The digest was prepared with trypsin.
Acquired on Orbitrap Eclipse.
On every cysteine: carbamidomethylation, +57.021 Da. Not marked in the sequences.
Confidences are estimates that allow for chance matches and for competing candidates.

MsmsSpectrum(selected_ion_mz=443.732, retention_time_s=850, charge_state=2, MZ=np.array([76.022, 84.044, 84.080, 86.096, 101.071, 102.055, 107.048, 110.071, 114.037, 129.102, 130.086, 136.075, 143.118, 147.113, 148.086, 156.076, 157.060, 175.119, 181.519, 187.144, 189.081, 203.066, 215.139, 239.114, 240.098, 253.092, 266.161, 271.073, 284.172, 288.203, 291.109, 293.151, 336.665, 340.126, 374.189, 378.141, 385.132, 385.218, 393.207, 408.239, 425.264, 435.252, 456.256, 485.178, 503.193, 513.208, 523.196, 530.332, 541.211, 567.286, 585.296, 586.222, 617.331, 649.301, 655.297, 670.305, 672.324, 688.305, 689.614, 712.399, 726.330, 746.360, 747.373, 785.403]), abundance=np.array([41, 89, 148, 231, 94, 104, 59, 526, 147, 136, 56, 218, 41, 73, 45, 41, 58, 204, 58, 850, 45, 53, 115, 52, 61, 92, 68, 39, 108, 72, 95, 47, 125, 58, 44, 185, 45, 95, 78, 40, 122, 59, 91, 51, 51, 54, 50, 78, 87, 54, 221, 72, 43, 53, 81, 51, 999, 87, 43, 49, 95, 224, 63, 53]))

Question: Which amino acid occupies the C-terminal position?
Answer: Arginine, symbol R.

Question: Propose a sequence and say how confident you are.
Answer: TLSCHLR (firm, 99%)

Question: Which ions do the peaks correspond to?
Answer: 175.119 -> y1, 288.203 -> y2, 425.264 -> y3, 585.296 -> y4, 293.151 -> y4++, 672.324 -> y5, 336.665 -> y5++, 785.403 -> y6, 393.207 -> y6++, 215.139 -> b2, 408.239 -> y3-NH3, 567.286 -> y4-H2O, 655.297 -> y5-NH3, 187.144 -> a2, 385.132 -> internal-SCH, 86.096 -> imm(L/I), 110.071 -> imm(H)